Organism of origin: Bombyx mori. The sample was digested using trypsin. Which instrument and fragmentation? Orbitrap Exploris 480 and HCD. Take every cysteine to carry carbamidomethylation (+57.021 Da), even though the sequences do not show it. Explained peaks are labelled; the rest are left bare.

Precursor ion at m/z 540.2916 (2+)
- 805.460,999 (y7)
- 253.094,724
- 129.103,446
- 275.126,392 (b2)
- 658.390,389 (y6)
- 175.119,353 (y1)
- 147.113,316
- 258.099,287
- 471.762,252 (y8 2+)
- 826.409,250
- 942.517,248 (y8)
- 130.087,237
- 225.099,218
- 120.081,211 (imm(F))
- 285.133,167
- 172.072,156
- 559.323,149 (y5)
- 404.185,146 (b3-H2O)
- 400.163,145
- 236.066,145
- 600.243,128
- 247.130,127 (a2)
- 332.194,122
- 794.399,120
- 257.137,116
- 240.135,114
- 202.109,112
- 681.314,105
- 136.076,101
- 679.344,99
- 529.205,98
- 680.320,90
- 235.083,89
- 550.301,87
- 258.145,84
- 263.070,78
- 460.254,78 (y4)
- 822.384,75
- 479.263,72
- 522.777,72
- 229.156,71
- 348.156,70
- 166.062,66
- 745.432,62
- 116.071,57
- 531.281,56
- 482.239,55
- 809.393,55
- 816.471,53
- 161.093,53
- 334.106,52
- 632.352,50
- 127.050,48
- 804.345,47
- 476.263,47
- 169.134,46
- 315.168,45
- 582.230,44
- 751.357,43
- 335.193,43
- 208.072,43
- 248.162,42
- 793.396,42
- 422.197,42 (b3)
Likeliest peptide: HHFVVGLDR
P(correct): 0.99
Formula: C49H74N16O12 | Monoisotopic mass: 1078.5672 Da | Error: +1.3 ppm | Share of listed intensity explained: 36% | From protein: Regucalcin (101745537, A0A8R2AL58) | Species: Bombyx mori | Residues the ladder does not order: G6-D8
Probably mixed in: DHFEAFGQK/2 at m/z 539.75, with 147.11 [y1], 253.09 [b2], 332.19 [y3], 400.16 [b3], 479.26 [y4], 529.21 [b4], 550.30 [y5], 600.24 [b5], 679.34 [y6], 826.41 [y7]